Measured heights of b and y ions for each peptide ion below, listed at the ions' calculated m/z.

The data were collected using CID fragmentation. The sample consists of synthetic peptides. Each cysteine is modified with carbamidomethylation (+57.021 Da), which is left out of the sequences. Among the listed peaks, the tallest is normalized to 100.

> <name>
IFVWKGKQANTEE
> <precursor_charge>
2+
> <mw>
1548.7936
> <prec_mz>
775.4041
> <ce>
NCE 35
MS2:
261.160: 31 (b2)
277.103: 2 (y2)
360.228: 24 (b3)
366.216: 2 (b6^2)
378.151: 6 (y3)
430.263: 1 (b7^2)
492.194: 6 (y4)
494.292: 2 (b8^2)
502.754: 7 (y9^2)
546.307: 26 (b4)
563.231: 14 (y5)
586.832: 12 (b10^2)
595.794: 46 (y10^2)
637.356: 19 (b11^2)
645.328: 66 (y11^2)
674.402: 11 (b5)
691.289: 8 (y6)
701.878: 49 (b12^2)
718.862: 27 (y12^2)
731.424: 21 (b6)
819.384: 8 (y7)
859.519: 29 (b7)
876.406: 100 (y8)
987.577: 22 (b8)
1004.501: 43 (y9)
1058.615: 23 (b9)
1172.657: 23 (b10)
1190.580: 41 (y10)
1273.705: 8 (b11)
1289.648: 14 (y11)

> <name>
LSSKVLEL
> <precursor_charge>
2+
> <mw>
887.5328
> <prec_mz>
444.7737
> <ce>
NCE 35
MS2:
132.102: 7 (y1)
201.123: 9 (b2)
261.145: 4 (y2)
314.705: 14 (b6^2)
344.716: 2 (y6^2)
374.229: 2 (y3)
379.226: 26 (b7^2)
388.232: 5 (y7^2)
416.250: 100 (b4)
515.319: 2 (b5)
601.392: 2 (y5)
628.403: 10 (b6)
688.424: 19 (y6)
757.445: 41 (b7)
775.456: 6 (y7)

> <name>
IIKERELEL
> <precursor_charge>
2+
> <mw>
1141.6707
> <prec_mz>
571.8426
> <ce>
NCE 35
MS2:
227.175: 12 (b2)
242.660: 10 (b4^2)
261.145: 2 (y2)
374.229: 1 (y3)
385.232: 2 (b6^2)
394.711: 14 (y6^2)
441.774: 5 (b7^2)
458.759: 100 (y7^2)
484.313: 7 (b4)
506.295: 71 (b8^2)
515.301: 50 (y8^2)
640.414: 3 (b5)
659.372: 10 (y5)
769.457: 7 (b6)
788.415: 29 (y6)
882.541: 20 (b7)
916.510: 52 (y7)
1011.583: 3 (b8)
1029.594: 3 (y8)

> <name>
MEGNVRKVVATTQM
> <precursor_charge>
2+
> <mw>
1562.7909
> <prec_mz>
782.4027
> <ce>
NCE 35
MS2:
261.090: 16 (b2)
278.117: 16 (y2)
379.165: 12 (y3)
408.213: 4 (b7^2)
432.155: 8 (b4)
457.747: 4 (b8^2)
480.212: 12 (y4)
507.282: 8 (b9^2)
517.295: 4 (y9^2)
551.249: 16 (y5)
566.829: 4 (y10^2)
593.324: 12 (b11^2)
643.848: 16 (b12^2)
650.318: 20 (y6)
652.361: 80 (y12^2)
687.324: 20 (b6)
707.877: 80 (b13^2)
716.882: 56 (y13^2)
749.386: 12 (y7)
815.419: 12 (b7)
877.481: 8 (y8)
914.488: 52 (b8)
1013.556: 100 (b9)
1033.582: 12 (y9)
1084.593: 64 (b10)
1185.641: 32 (b11)
1286.688: 16 (b12)

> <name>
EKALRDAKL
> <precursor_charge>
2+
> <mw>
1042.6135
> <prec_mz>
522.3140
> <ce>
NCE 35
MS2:
221.637: 4 (b4^2)
260.197: 12 (y2)
329.182: 4 (b3)
331.234: 44 (y3)
392.719: 4 (b7^2)
442.266: 4 (b4)
446.261: 12 (y4)
456.767: 100 (b8^2)
457.793: 24 (y8^2)
713.394: 60 (b6)
715.446: 8 (y6)
784.431: 12 (b7)
786.483: 28 (y7)

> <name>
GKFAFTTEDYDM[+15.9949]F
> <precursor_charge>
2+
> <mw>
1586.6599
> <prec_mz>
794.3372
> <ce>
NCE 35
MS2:
313.122: 22 (y2)
333.192: 5 (b3)
404.229: 25 (b4)
428.149: 21 (y3)
551.298: 78 (b5)
580.767: 2 (b10^2)
591.212: 20 (y4)
638.280: 20 (b11^2)
652.345: 62 (b6)
706.239: 43 (y5)
711.798: 61 (b12^2)
753.393: 69 (b7)
765.826: 11 (y12^2)
835.281: 23 (y6)
882.436: 53 (b8)
936.329: 62 (y7)
997.463: 41 (b9)
1037.377: 100 (y8)
1160.526: 53 (b10)
1184.445: 46 (y9)
1255.482: 9 (y10)
1275.553: 52 (b11)
1402.551: 16 (y11)
1422.588: 6 (b12)

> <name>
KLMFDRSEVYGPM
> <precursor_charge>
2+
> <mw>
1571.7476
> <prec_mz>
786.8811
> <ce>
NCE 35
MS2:
242.186: 2 (b2)
247.111: 44 (y2)
304.133: 17 (y3)
373.227: 6 (b3)
467.196: 19 (y4)
504.253: 8 (b8^2)
520.295: 8 (b4)
527.237: 13 (y9^2)
553.787: 13 (b9^2)
566.264: 6 (y5)
600.771: 6 (y10^2)
635.322: 83 (b5)
663.829: 38 (b11^2)
666.292: 14 (y11^2)
695.307: 27 (y6)
712.356: 83 (b12^2)
722.834: 43 (y12^2)
878.455: 6 (b7)
938.440: 36 (y8)
1007.498: 40 (b8)
1053.467: 24 (y9)
1106.566: 100 (b9)
1200.535: 29 (y10)
1269.630: 83 (b10)
1326.651: 62 (b11)
1331.576: 35 (y11)
1444.660: 32 (y12)

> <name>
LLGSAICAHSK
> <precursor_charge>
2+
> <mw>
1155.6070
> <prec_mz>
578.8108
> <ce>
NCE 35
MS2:
227.175: 16 (b2)
234.145: 6 (y2)
284.197: 6 (b3)
301.639: 3 (y5^2)
371.204: 12 (y3)
437.216: 4 (y8^2)
442.266: 20 (b5)
462.242: 2 (b9^2)
465.727: 100 (y9^2)
505.758: 4 (b10^2)
522.269: 33 (y10^2)
555.350: 8 (b6)
602.271: 30 (y5)
715.356: 46 (y6)
786.393: 26 (y7)
873.425: 11 (y8)
923.477: 15 (b9)
930.446: 93 (y9)
1010.509: 10 (b10)
1043.530: 4 (y10)

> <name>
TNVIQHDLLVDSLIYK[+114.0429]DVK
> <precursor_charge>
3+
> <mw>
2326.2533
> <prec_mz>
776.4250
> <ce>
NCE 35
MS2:
246.181: 10 (y2)
302.177: 2 (y4^2)
315.166: 7 (b3)
361.208: 13 (y3)
383.708: 2 (y5^2)
404.701: 2 (b7^2)
428.250: 5 (b4)
440.250: 3 (y6^2)
461.243: 5 (b8^2)
496.792: 6 (y7^2)
517.785: 15 (b9^2)
540.308: 11 (y8^2)
556.309: 5 (b5)
567.319: 23 (b10^2)
597.822: 8 (y9^2)
603.346: 38 (y4)
624.833: 20 (b11^2)
647.356: 9 (y10^2)
668.349: 49 (b12^2)
693.368: 14 (b6)
703.898: 5 (y11^2)
724.891: 18 (b13^2)
760.440: 5 (y12^2)
766.409: 94 (y5)
781.433: 5 (b14^2)
808.395: 5 (b7)
817.954: 2 (y13^2)
862.965: 6 (b15^2)
879.493: 100 (y6)
886.483: 13 (y14^2)
921.479: 21 (b8)
950.512: 15 (y15^2)
984.033: 12 (b16^2)
992.578: 19 (y7)
1007.054: 31 (y16^2)
1034.563: 35 (b9)
1041.547: 39 (b17^2)
1056.589: 12 (y17^2)
1079.609: 15 (y8)
1091.081: 9 (b18^2)
1133.631: 24 (b10)
1194.636: 23 (y9)
1248.658: 10 (b11)
1293.705: 4 (y10)
1335.690: 4 (b12)
1406.789: 2 (y11)
1448.774: 4 (b13)
1561.858: 7 (b14)
1724.922: 2 (b15)